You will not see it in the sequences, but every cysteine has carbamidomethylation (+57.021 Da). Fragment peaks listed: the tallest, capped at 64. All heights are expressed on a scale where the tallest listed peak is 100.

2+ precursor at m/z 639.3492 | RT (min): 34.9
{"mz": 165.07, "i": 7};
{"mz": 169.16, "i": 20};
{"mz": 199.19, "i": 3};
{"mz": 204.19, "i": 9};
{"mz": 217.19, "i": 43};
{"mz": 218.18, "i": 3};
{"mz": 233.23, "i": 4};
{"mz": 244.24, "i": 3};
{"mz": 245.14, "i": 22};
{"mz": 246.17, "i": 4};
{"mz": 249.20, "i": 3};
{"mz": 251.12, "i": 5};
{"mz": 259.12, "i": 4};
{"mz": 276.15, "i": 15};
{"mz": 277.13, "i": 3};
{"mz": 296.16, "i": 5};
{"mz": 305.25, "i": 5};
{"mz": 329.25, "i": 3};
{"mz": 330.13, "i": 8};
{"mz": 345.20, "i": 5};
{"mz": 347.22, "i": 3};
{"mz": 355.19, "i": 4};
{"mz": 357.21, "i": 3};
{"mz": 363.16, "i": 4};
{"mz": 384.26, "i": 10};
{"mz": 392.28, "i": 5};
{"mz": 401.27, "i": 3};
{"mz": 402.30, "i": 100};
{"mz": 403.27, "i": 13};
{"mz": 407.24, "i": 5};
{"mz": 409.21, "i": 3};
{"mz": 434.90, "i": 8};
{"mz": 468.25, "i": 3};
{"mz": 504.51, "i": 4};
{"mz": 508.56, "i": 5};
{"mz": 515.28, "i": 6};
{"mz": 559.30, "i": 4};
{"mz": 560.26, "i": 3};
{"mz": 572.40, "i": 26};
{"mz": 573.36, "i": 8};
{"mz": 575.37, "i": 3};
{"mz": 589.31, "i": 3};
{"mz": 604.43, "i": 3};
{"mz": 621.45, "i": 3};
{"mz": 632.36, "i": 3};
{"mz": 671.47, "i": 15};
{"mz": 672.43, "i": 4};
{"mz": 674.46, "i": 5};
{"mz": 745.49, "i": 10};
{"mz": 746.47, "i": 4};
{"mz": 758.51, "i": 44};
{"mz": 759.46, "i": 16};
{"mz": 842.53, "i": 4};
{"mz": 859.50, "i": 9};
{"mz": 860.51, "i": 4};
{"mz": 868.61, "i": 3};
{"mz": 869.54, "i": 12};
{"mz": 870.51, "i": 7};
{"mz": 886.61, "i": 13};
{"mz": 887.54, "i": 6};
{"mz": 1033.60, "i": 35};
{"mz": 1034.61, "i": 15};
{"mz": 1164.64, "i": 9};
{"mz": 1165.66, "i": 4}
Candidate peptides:
1. IMFQSVGIPTGK | 99%
Mods: none
Formula: C58H96N14O16S
Calculated monoisotopic mass: 1276.6849 Da
Precursor error: -0.9 ppm
Measured neutral mass: 1276.684 Da
Peak identities:
204.19,y2
217.19,a2
245.14,b2
305.25,y3
384.26,y4-H2O
392.28,b3
402.30,y4
403.27,y4 isotope
434.90,y9-H2O++
515.28,y5
572.40,y6
573.36,y6 isotope
589.31,b5-H2O
671.47,y7
672.43,y7 isotope
745.49,b7-H2O
758.51,y8
759.46,y8 isotope
859.50,b8-NH3
860.51,b8-NH3 isotope
868.61,y9-H2O
869.54,y9-NH3
870.51,y9-NH3 isotope
886.61,y9
887.54,y9 isotope
1033.60,y10
1034.61,y10 isotope
1164.64,y11
1165.66,y11 isotope

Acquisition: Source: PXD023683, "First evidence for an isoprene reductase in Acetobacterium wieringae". Sample conditions: organism: enrichment culture (Acetobacterium wieringae and Comamonas sp.); material: cells; medium: H2/bicarbonate minimal medium; treatment: isoprene; time: 10 days. Proteolysis: trypsin. Note that the data were acquired on Orbitrap Fusion Lumos with HCD fragmentation. The fragment scans are low resolution (about ±0.5 m/z).